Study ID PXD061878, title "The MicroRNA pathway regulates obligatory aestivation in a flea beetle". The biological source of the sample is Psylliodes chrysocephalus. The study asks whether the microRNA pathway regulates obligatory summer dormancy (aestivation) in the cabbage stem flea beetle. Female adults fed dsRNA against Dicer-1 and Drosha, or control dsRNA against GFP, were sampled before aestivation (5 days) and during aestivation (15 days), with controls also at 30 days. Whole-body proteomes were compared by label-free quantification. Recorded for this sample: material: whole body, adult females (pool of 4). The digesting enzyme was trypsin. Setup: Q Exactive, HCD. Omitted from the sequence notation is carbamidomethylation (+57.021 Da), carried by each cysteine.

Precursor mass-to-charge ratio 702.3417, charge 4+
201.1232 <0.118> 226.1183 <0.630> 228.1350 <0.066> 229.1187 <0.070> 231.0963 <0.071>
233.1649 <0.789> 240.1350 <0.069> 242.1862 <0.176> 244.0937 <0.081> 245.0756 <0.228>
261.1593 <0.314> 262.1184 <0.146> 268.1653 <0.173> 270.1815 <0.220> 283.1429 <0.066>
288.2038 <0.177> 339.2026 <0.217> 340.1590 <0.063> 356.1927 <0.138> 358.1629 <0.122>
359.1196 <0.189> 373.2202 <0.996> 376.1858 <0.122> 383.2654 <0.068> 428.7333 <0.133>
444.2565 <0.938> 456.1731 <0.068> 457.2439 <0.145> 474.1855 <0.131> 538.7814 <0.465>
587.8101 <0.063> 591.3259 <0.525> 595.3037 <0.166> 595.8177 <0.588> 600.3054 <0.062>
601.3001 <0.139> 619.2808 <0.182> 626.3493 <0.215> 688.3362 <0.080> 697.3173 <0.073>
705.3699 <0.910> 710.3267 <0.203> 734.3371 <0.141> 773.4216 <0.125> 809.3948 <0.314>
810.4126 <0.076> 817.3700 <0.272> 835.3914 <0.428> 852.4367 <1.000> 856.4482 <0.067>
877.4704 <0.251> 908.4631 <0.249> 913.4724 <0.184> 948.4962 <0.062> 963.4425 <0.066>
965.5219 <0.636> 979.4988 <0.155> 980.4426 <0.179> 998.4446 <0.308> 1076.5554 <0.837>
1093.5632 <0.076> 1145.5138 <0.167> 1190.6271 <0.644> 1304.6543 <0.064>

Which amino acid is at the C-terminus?
Residue: arginine (R).

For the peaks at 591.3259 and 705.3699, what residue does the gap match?
The two peaks differ by 114.0440; this matches asparagine (N), residue mass 114.0429.

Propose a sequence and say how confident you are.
{"FLN[+0.9840]GSVDTYFIDENPQLFNFAPTR": 0.98}

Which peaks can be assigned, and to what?
y3 at 373.22 | y4 at 444.26 | y5 at 591.33 | y6 at 705.37 | y7 at 852.44 | y8 at 965.52 | y9 at 1093.56 | y10 at 1190.63 | y10++ at 595.82 | b2 at 261.16 | b3 at 376.19 | b7 at 734.34 | b8 at 835.39 | b9 at 998.44 | b10 at 1145.51 | y3-NH3 at 356.19 | y6-NH3 at 688.34 | y8-NH3 at 948.50 | y9-NH3 at 1076.56 | y9-NH3++ at 538.78 | b6-H2O at 601.30 | b8-H2O at 817.37 | b9-H2O at 980.44 | a2 at 233.16 | int(LN[+0.9840]-CO) at 201.12 | int(PQ) at 226.12 | int(LN[+0.9840]) at 229.12 | int(EN) at 244.09 | int(DE) at 245.08 | int(FN) at 262.12 | int(PQL) at 339.20 | int(NPQ) at 340.16 | int(IDE) at 358.16 | int(DEN) at 359.12 | int(DENP) at 456.17

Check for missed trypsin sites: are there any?
Zero missed sites.

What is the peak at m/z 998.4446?
For m/z 998.4446, the assignment is b9: the first 9 residues (FLNGSVDTY), charge 1+.